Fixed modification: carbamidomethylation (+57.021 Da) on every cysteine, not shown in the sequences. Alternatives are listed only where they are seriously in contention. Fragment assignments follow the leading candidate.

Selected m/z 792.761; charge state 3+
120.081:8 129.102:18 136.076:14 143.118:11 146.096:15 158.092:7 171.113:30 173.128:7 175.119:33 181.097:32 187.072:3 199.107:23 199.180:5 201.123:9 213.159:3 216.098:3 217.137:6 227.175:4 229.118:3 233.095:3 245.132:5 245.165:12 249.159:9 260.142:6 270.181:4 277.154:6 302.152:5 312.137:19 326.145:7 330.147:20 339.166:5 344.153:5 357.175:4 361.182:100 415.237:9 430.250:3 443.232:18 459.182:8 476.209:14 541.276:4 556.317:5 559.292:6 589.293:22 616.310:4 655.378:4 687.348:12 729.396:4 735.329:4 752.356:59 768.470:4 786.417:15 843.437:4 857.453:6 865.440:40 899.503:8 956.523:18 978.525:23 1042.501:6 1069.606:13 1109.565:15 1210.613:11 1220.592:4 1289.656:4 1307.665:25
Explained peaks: 175.119 y1 +R, 361.182 y3 +GE, 181.097 y3²⁺, 476.209 y4 +D, 589.293 y5 +I, 752.356 y6 +Y, 865.440 y7 +I, 978.525 y8 +L, 1109.565 y9 +M, 1210.613 y10 +T, 1307.665 y11 +P, 171.113 b2 +VA, 302.152 b3 +M, 430.250 b4 +K, 559.292 b5 +E, 687.348 b6 +Q, 786.417 b7 +V, 899.503 b8 +L, 956.523 b9 +G, 1069.606 b10 +L, 158.092 y1-NH3, 344.153 y3-NH3, 459.182 y4-NH3, 735.329 y6-NH3, 1289.656 y11-H2O, 541.276 b5-H2O, 143.118 a2, 187.072 GE internal, 199.107 PT internal, 199.180 LI-CO internal, 201.123 ID-CO internal, 213.159 VL internal, 217.137 ML-CO internal, 227.175 LI internal, 229.118 ID internal, 233.095 TM internal, 245.132 ML internal, 249.159 IY-CO internal, 260.142 MK internal, 270.181 VLG internal, 277.154 IY internal, 312.137 PTM-H2O internal, 330.147 PTM internal, 339.166 EQV-H2O internal, 357.175 EQV internal, 443.232 LPTM internal, 556.317 PTMLI internal, 136.076 imm. Y
Interpretation: VAMKEQVLGLPTMLIYIDGER (high, 99%)
Chemical formula: C106H178N26O31S2; Monoisotopic mass: 2375.2593 Da; Bonds covered: 18 of 20; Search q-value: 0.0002; Organism: Treponema denticola; Precursor neutral mass: 2375.261 Da; Residues the ladder does not order: V1-A2, G19-E20

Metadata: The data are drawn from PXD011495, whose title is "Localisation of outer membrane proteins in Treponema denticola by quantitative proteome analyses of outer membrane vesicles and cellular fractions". Sample species: Treponema denticola ATCC 35405. SDS-PAGE for 6 min, in-gel trypsin digestion, Orbitrap (Q Exactive) LC-MS/MS, label-free quantification with MaxQuant. Experimental condition: strain: ATCC 35405. Protease: trypsin. The data come from Q Exactive.